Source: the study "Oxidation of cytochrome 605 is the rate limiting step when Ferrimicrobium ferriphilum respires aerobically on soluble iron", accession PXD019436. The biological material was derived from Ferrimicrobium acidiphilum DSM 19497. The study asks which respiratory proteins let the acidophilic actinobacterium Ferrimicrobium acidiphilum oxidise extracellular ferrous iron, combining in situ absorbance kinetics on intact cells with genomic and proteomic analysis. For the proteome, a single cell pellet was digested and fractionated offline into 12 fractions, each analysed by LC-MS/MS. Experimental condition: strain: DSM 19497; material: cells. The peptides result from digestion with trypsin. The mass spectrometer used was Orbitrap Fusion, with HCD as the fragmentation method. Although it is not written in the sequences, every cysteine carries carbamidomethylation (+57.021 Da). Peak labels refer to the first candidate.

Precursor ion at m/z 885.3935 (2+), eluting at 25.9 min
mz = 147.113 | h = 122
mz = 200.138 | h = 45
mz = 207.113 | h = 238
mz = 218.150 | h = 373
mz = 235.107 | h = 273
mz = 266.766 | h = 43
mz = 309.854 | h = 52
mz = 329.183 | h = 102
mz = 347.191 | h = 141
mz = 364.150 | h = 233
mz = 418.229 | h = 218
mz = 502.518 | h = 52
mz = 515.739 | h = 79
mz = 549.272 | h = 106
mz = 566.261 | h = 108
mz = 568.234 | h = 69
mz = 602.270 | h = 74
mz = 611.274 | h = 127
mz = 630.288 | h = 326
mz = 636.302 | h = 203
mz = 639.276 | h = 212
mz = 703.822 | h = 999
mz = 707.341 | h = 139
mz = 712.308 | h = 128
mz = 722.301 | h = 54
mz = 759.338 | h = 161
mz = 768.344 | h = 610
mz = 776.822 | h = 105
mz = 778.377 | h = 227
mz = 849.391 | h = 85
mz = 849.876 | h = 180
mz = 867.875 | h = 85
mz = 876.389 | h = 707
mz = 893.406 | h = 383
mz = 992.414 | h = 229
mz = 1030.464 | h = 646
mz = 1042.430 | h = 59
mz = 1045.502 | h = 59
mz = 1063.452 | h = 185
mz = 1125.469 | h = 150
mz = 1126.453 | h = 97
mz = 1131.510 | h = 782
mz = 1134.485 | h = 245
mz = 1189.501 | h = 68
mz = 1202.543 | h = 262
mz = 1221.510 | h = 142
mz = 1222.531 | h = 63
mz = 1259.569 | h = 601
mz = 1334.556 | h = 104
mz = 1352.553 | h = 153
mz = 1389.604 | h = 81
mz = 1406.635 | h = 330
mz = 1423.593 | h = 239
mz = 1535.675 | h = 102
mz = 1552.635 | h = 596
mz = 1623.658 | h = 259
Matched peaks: y1 at 147.113, y2-H2O at 200.138, a2 at 207.113, y2 at 218.150, b2 at 235.107, y3-H2O at 329.183, y3 at 347.191, b3 at 364.150, y4 at 418.229, y10^2+ at 515.739, y5 at 549.272, y11^2+ at 566.261, b5 at 568.234, y13^2+ at 630.288, y6 at 636.302, b6 at 639.276, y14^2+ at 703.822, y7 at 707.341, b14^2+ at 712.308, y15-H2O^2+ at 759.338, y15^2+ at 768.344, b15^2+ at 776.822, y8 at 778.377, y16^2+ at 849.876, p-H2O^2+ at 876.389, y9 at 893.406, b9 at 992.414, y10 at 1030.464, b10 at 1063.452, y11 at 1131.510, b11 at 1134.485, y12 at 1202.543, b12 at 1221.510, y13 at 1259.569, b13-H2O at 1334.556, b13 at 1352.553, y14-NH3 at 1389.604, y14 at 1406.635, b14 at 1423.593, y15 at 1535.675, b15 at 1552.635, b16 at 1623.658
Possible identities:
1. AYEFGATHDAASMAEAK - 0.99
Modifications: none | Chemical formula: C76H112N20O27S | Explained intensity: 91% | Protein's organism: Ferrimicrobium acidiphilum | Precursor neutral mass: 1768.772 Da